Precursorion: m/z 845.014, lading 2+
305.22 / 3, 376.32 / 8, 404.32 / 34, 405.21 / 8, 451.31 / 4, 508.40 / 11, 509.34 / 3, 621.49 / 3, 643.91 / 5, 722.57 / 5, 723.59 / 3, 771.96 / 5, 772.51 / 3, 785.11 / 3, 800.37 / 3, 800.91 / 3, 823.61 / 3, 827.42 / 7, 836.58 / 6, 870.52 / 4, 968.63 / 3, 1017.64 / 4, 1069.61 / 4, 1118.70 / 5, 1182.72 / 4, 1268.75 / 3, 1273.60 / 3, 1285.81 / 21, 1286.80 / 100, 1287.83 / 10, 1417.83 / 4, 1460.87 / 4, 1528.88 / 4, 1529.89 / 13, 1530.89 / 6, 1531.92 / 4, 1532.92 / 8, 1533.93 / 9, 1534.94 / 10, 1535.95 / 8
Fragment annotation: 451.31 = y1, 508.40 = y2, 621.49 = y3, 722.57 = y4, 1285.81 = y9, 404.32 = b1, 1268.75 = y9-NH3, 376.32 = a1, 405.21 = b1 M+1, 509.34 = y2 M+1, 723.59 = y4 M+1
Peptide: [TMTpro]-VPATFFTLGK[TMTpro]
Match confidence: 99%
Matched intensity: 29%; Bonds covered: 5 of 9; Protein: Deacetylase (Secreted protein) (KY5_6402c, A0A291QHY7); Measured neutral mass: 1688.013 Da

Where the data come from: The sample under study is from Streptomyces formicae. Experimental condition: material: whole-cell biomass; medium: SFM agar; time: 5 days growth. Enzymatic digestion was performed using trypsin. How were the spectra acquired? On Orbitrap Eclipse, using CID. Fragment m/z values are accurate only to about 0.5.